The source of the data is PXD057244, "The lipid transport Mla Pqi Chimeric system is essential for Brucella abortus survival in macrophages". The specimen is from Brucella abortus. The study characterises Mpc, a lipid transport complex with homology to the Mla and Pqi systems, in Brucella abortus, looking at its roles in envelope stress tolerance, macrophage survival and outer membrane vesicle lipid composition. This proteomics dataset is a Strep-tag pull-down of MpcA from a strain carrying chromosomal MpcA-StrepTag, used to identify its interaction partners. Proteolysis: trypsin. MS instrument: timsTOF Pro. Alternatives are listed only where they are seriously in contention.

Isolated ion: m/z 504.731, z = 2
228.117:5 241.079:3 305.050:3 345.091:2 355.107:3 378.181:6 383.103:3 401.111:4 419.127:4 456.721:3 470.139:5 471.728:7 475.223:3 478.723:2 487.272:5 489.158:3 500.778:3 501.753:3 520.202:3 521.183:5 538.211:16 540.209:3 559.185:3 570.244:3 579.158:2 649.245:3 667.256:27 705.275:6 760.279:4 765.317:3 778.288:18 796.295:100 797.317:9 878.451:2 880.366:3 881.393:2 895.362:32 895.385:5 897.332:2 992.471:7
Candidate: LVEEC[Carbamidomethyl]C[Carbamidomethyl]AK (secure, 99%)
Molecular formula: C40H69N11O15S2; Calculated mass: 1007.4416 Da; Bonds covered: 5 of 7; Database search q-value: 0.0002; Protein match: Isoleucine--tRNA ligase (ileS, P0C123); Residues: 289-296; Taxon: Brucella abortus; Measured neutral mass: 1007.447 Da
Fragment ions: 378.181 [y3+], 520.202 [y4-H2O+], 521.183 [y4-NH3+], 538.211 [y4+], 649.245 [y5-H2O+], 667.256 [y5+], 778.288 [y6-H2O+], 796.295 [y6+], 895.362 [y7+]